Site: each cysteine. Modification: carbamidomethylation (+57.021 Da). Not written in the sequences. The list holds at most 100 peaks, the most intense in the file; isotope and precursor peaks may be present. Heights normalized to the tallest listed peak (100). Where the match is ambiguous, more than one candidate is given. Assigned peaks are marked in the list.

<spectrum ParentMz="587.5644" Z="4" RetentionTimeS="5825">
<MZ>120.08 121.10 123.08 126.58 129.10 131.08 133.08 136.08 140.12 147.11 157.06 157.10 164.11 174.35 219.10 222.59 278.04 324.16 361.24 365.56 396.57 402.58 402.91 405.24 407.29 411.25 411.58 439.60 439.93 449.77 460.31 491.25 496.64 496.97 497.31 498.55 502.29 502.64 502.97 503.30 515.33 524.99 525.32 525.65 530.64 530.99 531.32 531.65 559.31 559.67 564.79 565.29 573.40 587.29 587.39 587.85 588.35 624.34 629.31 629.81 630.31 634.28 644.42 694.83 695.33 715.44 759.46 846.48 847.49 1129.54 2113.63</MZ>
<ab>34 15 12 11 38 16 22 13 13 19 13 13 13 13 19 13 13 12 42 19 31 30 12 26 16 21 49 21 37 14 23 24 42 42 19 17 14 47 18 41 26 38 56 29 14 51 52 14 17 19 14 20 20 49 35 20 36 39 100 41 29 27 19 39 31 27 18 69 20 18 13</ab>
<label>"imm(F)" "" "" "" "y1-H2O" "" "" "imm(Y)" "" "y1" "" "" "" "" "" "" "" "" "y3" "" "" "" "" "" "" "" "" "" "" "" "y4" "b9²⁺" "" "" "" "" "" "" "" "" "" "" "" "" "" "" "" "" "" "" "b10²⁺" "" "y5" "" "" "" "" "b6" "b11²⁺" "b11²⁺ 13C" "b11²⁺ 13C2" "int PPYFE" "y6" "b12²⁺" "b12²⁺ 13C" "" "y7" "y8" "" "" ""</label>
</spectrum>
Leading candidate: KTASVHPPYFEMISDAIVTLK
Match confidence: very high
Monoisotopic mass: 2346.2294 Da
Precursor error: -0.4 ppm
Backbone bonds with an ion: 12 of 20
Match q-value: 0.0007

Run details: The study identifies Nicotiana benthamiana proteins that bind RNA fragments or signal sequences involved in selective small-RNA accumulation. RNA baits were used to trap interacting proteins, which were then identified by LC-MS/MS. Sample details: organism: Nicotiana benthamiana. The protease used was trypsin. The fragmentation method was HCD, and the measurements were made on Orbitrap Exploris 480.